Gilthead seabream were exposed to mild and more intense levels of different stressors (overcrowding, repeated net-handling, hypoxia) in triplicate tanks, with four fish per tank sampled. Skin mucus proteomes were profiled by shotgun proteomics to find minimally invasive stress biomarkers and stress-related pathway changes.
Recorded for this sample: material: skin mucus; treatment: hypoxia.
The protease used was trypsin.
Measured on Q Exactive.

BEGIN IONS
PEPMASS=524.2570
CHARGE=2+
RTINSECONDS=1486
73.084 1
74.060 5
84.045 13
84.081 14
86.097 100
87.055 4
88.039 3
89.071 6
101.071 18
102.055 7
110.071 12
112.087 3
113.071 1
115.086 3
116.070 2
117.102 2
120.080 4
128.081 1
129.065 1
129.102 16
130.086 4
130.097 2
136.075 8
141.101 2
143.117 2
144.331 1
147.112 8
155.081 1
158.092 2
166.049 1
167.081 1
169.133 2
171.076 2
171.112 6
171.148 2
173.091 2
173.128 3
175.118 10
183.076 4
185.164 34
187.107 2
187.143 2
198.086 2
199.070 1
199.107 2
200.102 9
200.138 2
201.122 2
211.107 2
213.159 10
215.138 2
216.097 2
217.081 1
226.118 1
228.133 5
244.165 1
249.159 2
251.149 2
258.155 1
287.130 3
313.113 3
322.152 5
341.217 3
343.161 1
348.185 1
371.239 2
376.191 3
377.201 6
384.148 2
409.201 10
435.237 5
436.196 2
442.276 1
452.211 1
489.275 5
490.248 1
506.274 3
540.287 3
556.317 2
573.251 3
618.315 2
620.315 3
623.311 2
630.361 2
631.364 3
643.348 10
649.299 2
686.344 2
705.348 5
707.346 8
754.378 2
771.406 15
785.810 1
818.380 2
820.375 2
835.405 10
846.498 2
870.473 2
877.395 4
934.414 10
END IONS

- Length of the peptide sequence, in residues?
  Peptide length = 10 residues.

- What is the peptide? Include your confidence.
  IGGDSELSNR (0.99)

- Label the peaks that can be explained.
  {"y1": 175.118, "y3": 376.191, "y4": 489.275, "y5": 618.315, "y6": 705.348, "y7": 820.375, "y8": 877.395, "y9": 934.414, "b2": 171.112, "b3": 228.133, "b4": 343.161, "y1-NH3": 158.092, "a2": 143.117, "a3": 200.138, "imm(E-H2O)": 84.045, "imm(L/I)": 86.097, "imm(N)": 87.055, "imm(D)": 88.039, "imm(E)": 102.055, "imm(R-NH3)": 112.087}
Another precursor seems to contribute: IVQSNAIM[+15.9949]R (2+, m/z 524.28): b2 213.159, y2 322.152, b3 341.217, y3 435.237, y4 506.274, y5 620.315, y6 707.346, y7 835.405